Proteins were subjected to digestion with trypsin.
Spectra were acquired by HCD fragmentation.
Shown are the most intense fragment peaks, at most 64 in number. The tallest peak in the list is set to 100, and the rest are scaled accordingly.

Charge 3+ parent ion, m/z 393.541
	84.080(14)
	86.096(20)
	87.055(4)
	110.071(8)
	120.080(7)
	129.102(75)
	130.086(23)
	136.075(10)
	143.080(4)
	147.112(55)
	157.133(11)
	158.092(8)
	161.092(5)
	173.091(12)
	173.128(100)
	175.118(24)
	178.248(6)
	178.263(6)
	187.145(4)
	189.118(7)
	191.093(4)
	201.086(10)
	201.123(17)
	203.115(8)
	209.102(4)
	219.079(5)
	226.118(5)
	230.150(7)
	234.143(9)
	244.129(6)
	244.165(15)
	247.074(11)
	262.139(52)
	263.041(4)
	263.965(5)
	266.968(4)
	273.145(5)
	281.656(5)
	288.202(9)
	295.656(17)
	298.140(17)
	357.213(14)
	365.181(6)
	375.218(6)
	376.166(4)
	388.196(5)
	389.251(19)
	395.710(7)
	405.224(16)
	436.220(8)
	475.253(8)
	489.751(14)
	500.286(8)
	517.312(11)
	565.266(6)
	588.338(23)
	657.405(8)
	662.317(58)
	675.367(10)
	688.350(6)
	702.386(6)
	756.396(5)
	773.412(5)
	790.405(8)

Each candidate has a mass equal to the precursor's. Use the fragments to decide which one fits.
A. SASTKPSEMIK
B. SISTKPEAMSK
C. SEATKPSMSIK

It's B: SISTKPEAMSK.

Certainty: 99%
Marked peaks:
Imm-K-NH3	84.080
Imm-L/I	86.096
y1-H2O	129.102
y1-NH3	130.086
y1	147.112
a2	173.128
b2	201.123
y2	234.143
PEA internal	298.140
y3	365.181
y7 2+	395.710
y4	436.220
y9 2+	489.751
y5	565.266
y6	662.317
y7	790.405